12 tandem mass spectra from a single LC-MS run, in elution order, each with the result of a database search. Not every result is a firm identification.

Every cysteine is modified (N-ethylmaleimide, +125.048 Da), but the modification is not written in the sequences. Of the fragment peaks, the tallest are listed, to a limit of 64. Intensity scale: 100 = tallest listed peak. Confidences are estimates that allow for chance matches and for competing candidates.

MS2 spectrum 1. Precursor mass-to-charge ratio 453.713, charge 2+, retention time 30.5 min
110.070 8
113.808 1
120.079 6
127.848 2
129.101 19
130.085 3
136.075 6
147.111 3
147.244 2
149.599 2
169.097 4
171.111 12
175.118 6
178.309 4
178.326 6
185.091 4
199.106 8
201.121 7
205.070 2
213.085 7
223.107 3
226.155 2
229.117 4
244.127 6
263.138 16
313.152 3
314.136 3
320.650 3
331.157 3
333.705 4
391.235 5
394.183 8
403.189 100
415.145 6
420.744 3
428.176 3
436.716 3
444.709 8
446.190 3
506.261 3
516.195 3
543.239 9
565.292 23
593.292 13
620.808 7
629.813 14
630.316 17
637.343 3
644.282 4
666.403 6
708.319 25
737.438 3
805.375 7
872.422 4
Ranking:
- TPDSDKPF - 99%
Peak annotations:
120.079  Imm-F
171.111  a2
185.091  int(PD-CO)
199.106  b2
213.085  int(PD)
226.155  int(KP)
244.127  int(DK)
263.138  y2
314.136  b3
391.235  y3
394.183  y7-H2O²⁺
403.189  y7²⁺
415.145  int(PDSD)
444.709  p-H2O²⁺
446.190  int(DSDK)
506.261  y4
516.195  b5
543.239  int(PDSDK)
593.292  y5
644.282  b6
708.319  y6
805.375  y7

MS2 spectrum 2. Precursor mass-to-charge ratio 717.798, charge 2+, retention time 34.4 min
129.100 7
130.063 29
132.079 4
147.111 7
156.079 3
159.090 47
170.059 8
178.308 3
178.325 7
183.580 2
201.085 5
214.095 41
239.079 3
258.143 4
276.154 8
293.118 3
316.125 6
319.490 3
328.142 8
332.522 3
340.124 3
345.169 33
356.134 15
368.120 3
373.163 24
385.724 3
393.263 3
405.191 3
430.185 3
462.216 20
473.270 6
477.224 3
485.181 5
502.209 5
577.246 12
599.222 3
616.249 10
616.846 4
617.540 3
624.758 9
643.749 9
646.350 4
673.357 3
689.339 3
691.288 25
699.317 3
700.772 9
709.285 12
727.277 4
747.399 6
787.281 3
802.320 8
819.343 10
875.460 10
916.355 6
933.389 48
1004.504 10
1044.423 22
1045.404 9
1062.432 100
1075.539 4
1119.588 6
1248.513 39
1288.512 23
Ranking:
- WWENQNDGEEK - 99%
Peak annotations:
129.100  y1-H2O
147.111  y1
159.090  Imm-W
258.143  y2-H2O
276.154  y2
316.125  int(WE)
345.169  a2
373.163  b2
405.191  y3
462.216  y4
502.209  b3
577.246  y5
599.222  b4-NH3
616.249  b4
624.758  y10²⁺
691.288  y6
709.285  p-NH3²⁺
727.277  b5-NH3
802.320  y7-NH3
819.343  y7
916.355  y8-NH3
933.389  y8
1044.423  y9-H2O
1045.404  y9-NH3
1062.432  y9
1248.513  y10

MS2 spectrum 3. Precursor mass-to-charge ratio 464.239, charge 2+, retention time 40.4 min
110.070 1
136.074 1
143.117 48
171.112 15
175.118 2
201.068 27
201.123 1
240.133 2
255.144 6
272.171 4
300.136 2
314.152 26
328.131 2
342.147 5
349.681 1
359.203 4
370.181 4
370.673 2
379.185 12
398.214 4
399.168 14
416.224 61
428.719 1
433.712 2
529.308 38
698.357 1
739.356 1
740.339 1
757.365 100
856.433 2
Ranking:
- AVCLGSPR - 99%
Peak annotations:
143.117  a2
171.112  b2
175.118  y1
255.144  y2-NH3
272.171  y2
300.136  int(VC-CO)
314.152  int(CL-CO)
328.131  int(VC)
342.147  int(CL)
359.203  y3
370.181  y6-H2O²⁺
370.673  y6-NH3²⁺
379.185  y6²⁺
398.214  y4-H2O
399.168  b3
416.224  y4
428.719  y7²⁺
529.308  y5
739.356  y6-H2O
740.339  y6-NH3
757.365  y6
856.433  y7

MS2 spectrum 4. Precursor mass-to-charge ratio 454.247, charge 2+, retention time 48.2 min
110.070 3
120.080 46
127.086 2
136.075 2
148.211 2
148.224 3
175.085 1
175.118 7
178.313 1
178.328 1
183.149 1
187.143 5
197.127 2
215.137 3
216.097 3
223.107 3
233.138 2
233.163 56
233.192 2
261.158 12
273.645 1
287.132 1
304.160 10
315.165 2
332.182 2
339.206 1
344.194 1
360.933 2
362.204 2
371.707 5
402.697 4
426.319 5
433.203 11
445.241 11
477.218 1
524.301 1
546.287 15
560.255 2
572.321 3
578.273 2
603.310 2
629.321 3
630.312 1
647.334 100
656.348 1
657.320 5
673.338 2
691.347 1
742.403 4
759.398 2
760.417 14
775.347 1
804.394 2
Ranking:
- FLTLEER - 99%
Peak annotations:
120.080  Imm-F
175.118  y1
187.143  int(LT-CO)
197.127  int(LT-H2O)
215.137  int(LT)
233.163  a2
261.158  b2
273.645  y4²⁺
287.132  y2-NH3
304.160  y2
315.165  y5-H2O²⁺
344.194  b3-H2O
362.204  b3
371.707  y6-H2O²⁺
433.203  y3
445.241  p-H2O²⁺
546.287  y4
629.321  y5-H2O
630.312  y5-NH3
647.334  y5
742.403  y6-H2O
760.417  y6

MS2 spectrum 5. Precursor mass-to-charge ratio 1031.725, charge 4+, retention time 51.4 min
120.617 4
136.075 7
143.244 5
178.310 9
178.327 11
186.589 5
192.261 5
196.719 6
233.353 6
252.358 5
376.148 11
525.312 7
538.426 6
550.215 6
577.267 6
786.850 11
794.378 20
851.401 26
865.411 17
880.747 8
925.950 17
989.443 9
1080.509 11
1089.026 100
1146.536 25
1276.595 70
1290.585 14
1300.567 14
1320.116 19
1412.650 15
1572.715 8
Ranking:
- AQHEQTVAQSGYGQSPYDPASAPVQHVETAGEGEEDVVR - 90%
Peak annotations:
136.075  Imm-Y
376.148  int(PYD)
786.850  b15²⁺
794.378  b7
851.401  y24³⁺
865.411  b8
925.950  y17²⁺
989.443  y9
1080.509  b10
1089.026  y21²⁺
1146.536  y22²⁺
1276.595  y24²⁺
1290.585  y12
1300.567  b12
1320.116  y25²⁺
1412.650  y27²⁺
1572.715  b15

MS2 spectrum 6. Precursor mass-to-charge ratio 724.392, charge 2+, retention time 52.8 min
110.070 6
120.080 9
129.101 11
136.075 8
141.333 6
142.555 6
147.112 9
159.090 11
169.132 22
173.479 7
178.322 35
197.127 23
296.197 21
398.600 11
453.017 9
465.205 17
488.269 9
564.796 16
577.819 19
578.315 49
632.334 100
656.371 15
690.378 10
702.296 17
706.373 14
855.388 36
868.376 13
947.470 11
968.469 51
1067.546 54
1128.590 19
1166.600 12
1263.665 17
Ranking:
- LAPVVLDNGTGYTK - 90%
Peak annotations:
129.101  y1-H2O
136.075  Imm-Y
147.112  y1
169.132  int(PV-CO)
197.127  int(PV)
296.197  int(PVV)
632.334  y12²⁺
855.388  y8
968.469  y9
1067.546  y10
1166.600  y11
1263.665  y12

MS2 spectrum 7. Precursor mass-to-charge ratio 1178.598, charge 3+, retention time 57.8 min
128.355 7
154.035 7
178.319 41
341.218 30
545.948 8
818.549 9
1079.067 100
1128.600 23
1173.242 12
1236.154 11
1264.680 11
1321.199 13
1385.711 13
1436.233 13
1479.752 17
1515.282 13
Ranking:
- FGASAAASTENGTLVPAGETGTLRPPPSSATAPQPPK - 60%
Peak annotations:
341.218  y3
1079.067  y22²⁺
1128.600  y23²⁺
1321.199  y27²⁺
1385.711  y28²⁺
1436.233  y29²⁺
1479.752  y30²⁺
1515.282  y31²⁺

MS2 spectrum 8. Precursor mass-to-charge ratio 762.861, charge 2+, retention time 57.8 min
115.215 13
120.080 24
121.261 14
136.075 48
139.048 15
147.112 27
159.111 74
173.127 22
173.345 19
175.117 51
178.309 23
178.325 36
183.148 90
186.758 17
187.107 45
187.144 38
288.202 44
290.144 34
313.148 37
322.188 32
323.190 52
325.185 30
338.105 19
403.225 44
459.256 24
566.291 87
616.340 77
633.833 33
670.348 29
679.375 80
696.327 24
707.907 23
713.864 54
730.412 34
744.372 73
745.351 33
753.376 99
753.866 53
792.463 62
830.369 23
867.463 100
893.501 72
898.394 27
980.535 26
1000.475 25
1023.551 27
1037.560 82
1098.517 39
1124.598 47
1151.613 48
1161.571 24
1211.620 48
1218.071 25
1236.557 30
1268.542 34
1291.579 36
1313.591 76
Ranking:
- EDENGSTILYIDR - 99%
Peak annotations:
136.075  Imm-Y
175.117  y1
290.144  y2
403.225  y3
566.291  y4
679.375  y5
753.866  p-H2O²⁺
792.463  y6
893.501  y7
980.535  y8
1037.560  y9
1151.613  y10

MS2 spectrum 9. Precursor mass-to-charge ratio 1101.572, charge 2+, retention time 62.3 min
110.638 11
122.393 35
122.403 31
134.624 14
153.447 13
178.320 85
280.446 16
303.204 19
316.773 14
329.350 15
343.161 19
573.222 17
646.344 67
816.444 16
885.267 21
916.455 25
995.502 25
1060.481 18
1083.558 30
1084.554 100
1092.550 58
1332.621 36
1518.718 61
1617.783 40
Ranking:
- IVGTTIVWEGERDTVNEVGK - 90%
Peak annotations:
303.204  y3
343.161  int(VNE)
916.455  y16²⁺
995.502  y18²⁺
1092.550  p-H2O²⁺
1332.621  y12
1518.718  y13
1617.783  y14

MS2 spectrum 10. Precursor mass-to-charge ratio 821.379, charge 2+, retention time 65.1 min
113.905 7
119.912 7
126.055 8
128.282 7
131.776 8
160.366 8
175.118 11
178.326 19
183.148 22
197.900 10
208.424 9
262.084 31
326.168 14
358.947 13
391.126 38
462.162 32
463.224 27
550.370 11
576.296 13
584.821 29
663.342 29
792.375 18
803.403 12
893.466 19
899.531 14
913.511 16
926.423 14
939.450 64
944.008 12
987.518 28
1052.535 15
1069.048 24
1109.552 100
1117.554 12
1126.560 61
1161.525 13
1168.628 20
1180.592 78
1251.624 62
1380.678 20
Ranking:
- M[+15.9949]NEAAGLFESISNSR - 99%
Peak annotations:
175.118  y1
262.084  b2
391.126  b3
462.162  b4
463.224  y4
663.342  y6
792.375  y7
939.450  y8
1052.535  y9
1109.552  y10
1161.525  b11-H2O
1180.592  y11
1251.624  y12
1380.678  y13

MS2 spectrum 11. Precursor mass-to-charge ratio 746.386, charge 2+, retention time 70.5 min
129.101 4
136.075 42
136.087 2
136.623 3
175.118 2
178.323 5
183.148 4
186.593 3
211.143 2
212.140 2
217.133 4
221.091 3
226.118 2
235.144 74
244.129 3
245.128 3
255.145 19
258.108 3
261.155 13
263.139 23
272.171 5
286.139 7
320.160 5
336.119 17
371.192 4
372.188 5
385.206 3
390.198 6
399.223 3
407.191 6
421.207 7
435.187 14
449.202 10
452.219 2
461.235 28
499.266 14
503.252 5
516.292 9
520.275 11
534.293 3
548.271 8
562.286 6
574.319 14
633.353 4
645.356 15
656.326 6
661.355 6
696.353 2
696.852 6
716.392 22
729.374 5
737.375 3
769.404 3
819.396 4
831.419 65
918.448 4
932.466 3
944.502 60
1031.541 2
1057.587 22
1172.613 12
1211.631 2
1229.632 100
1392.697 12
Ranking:
- VYGDLLDAAIAENK - 99%
Peak annotations:
129.101  y1-H2O
136.075  Imm-Y
221.091  int(YG)
235.144  a2
244.129  y2-NH3
245.128  b2-H2O
258.108  int(DAA)
261.155  y2
263.139  b2
286.139  int(GDL)
320.160  b3
336.119  int(YGD)
371.192  int(LDAA)
372.188  y3-H2O
385.206  int(AIAE)
390.198  y3
399.223  int(GDLL)
407.191  a4
435.187  b4
449.202  int(YGDL)
461.235  y4
520.275  a5
548.271  b5
574.319  y5
645.356  y6
661.355  b6
696.852  y13²⁺
716.392  y7
737.375  p-H2O²⁺
831.419  y8
918.448  b9
944.502  y9
1031.541  b10
1057.587  y10
1172.613  y11
1211.631  y12-H2O
1229.632  y12
1392.697  y13

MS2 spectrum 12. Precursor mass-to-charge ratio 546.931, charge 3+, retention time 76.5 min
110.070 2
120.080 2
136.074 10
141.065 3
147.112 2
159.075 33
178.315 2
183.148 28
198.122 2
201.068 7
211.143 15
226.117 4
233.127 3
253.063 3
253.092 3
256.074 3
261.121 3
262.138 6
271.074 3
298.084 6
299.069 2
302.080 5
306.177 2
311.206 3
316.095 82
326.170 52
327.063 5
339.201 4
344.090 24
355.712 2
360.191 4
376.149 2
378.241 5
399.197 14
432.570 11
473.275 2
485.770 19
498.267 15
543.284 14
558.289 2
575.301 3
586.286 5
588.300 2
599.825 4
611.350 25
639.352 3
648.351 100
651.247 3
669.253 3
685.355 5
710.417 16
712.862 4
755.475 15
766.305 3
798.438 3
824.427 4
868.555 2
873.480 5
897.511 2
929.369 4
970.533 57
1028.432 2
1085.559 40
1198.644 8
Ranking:
- DCPLDPYVIVHDK - 99%
Peak annotations:
110.070  Imm-H
136.074  Imm-Y
147.112  y1
183.148  int(PL-CO)
211.143  int(PL)
233.127  int(PY-CO)
253.092  int(HD)
261.121  int(PY)
262.138  y2
306.177  y5²⁺
316.095  a2
326.170  int(PLD)
344.090  b2
355.712  y6²⁺
360.191  int(PYV)
376.149  int(DPY)
399.197  y3
432.570  y11³⁺
473.275  int(PYVI)
485.770  y8²⁺
498.267  y4
543.284  y9²⁺
586.286  int(PLDPY)
599.825  y10²⁺
611.350  y5
639.352  y11-H2O²⁺
648.351  y11²⁺
651.247  b5-H2O
669.253  b5
685.355  int(PLDPYV)
710.417  y6
766.305  b6
873.480  y7
929.369  b7
970.533  y8
1028.432  b8
1085.559  y9
1198.644  y10

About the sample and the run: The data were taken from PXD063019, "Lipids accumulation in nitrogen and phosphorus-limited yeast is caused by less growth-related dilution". The study covers Yarrowia lipolytica and Rhodotorula toruloides. Digestion: trypsin. Fragmentation method: HCD.